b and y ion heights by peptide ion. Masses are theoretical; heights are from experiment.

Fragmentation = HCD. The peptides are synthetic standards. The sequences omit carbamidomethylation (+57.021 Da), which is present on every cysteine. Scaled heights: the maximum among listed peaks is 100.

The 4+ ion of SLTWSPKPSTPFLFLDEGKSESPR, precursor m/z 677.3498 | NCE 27
moz:175.119, height:11, annotation:y1
moz:201.123, height:53, annotation:b2
moz:272.172, height:3, annotation:y2
moz:302.171, height:19, annotation:b3
moz:359.204, height:6, annotation:y3
moz:380.701, height:6, annotation:y7 2+
moz:445.222, height:10, annotation:y8 2+
moz:449.245, height:3, annotation:b8 2+
moz:488.250, height:5, annotation:b4
moz:502.736, height:10, annotation:y9 2+
moz:541.279, height:68, annotation:y14 3+
moz:543.285, height:3, annotation:b10 2+
moz:559.278, height:18, annotation:y10 2+
moz:574.961, height:8, annotation:y15 3+
moz:575.282, height:18, annotation:b5
moz:632.812, height:42, annotation:y11 2+
moz:636.323, height:5, annotation:y17 3+
moz:665.346, height:6, annotation:b12 2+
moz:679.021, height:8, annotation:y18 3+
moz:689.354, height:45, annotation:y12 2+
moz:711.372, height:19, annotation:y19 3+
moz:740.383, height:40, annotation:y20 3+
moz:760.395, height:10, annotation:y7
moz:762.888, height:21, annotation:y13 2+
moz:795.422, height:61, annotation:b14 2+
moz:802.409, height:35, annotation:y21 3+
moz:811.415, height:55, annotation:y14 2+
moz:812.409, height:21, annotation:b22 3+
moz:836.092, height:100, annotation:y22 3+
moz:851.964, height:3, annotation:b15 2+
moz:861.938, height:3, annotation:y15 2+
moz:889.437, height:6, annotation:y8
moz:897.483, height:6, annotation:b8
moz:953.981, height:34, annotation:y17 2+
moz:1004.464, height:11, annotation:y9
moz:1018.028, height:3, annotation:y18 2+
moz:1066.557, height:5, annotation:y19 2+
moz:1085.563, height:18, annotation:b10
moz:1117.548, height:10, annotation:y10
moz:1264.617, height:5, annotation:y11

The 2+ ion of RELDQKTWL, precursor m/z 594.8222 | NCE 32
moz:132.102, height:1, annotation:y1
moz:286.151, height:4, annotation:b2
moz:318.181, height:41, annotation:y2
moz:385.711, height:3, annotation:b6 2+
moz:399.235, height:8, annotation:b3
moz:419.229, height:5, annotation:y3
moz:436.235, height:44, annotation:b7 2+
moz:514.262, height:89, annotation:b4
moz:529.275, height:28, annotation:b8 2+
moz:547.324, height:4, annotation:y4
moz:642.321, height:36, annotation:b5
moz:675.382, height:5, annotation:y5
moz:770.416, height:100, annotation:b6
moz:871.463, height:48, annotation:b7

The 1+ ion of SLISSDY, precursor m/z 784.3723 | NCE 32
moz:182.081, height:17, annotation:y1
moz:201.123, height:100, annotation:b2
moz:297.108, height:44, annotation:y2
moz:314.207, height:29, annotation:b3
moz:384.140, height:6, annotation:y3
moz:401.239, height:12, annotation:b4
moz:471.172, height:10, annotation:y4
moz:584.256, height:5, annotation:y5

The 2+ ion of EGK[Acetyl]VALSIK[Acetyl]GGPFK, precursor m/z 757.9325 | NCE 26
moz:147.113, height:3, annotation:y1
moz:357.177, height:56, annotation:b3
moz:391.234, height:5, annotation:y3
moz:448.255, height:5, annotation:y4
moz:456.245, height:12, annotation:b4
moz:505.277, height:21, annotation:y5
moz:527.282, height:11, annotation:b5
moz:640.366, height:8, annotation:b6
moz:664.900, height:5, annotation:y12 2+
moz:675.382, height:19, annotation:y6
moz:727.398, height:2, annotation:b7
moz:788.466, height:16, annotation:y7
moz:875.499, height:72, annotation:y8
moz:988.583, height:52, annotation:y9
moz:1010.588, height:2, annotation:b9
moz:1059.620, height:100, annotation:y10
moz:1158.688, height:43, annotation:y11